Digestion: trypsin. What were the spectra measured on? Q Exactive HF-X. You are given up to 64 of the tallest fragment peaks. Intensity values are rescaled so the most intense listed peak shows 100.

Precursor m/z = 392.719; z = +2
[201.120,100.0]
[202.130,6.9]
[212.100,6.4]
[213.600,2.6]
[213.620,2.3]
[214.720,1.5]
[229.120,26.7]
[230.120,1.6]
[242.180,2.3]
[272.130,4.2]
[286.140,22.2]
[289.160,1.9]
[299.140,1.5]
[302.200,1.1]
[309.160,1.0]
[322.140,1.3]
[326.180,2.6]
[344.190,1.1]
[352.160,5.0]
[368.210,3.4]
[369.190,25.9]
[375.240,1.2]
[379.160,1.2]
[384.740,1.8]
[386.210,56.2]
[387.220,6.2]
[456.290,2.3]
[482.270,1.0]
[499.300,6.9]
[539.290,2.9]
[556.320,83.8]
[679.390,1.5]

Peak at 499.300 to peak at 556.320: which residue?
The interval measures 57.020 and matches glycine (G), residue mass 57.021.

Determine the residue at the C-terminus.
R (arginine).

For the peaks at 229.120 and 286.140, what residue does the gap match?
The spacing of 57.020 matches glycine (G), whose residue mass is 57.021.

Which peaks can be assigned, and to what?
289.160 (y2 +NR) | 386.210 (y3 +P) | 499.300 (y4 +L) | 556.320 (y5 +G) | 229.120 (b2 +DL) | 286.140 (b3 +G) | 272.130 (y2-NH3) | 369.190 (y3-NH3) | 482.270 (y4-NH3) | 539.290 (y5-NH3) | 201.120 (a2)

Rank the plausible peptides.
DLGLPNR [fairly confident, 95%]

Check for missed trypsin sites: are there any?
Zero.

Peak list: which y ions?
y2, y3, y4 and y5.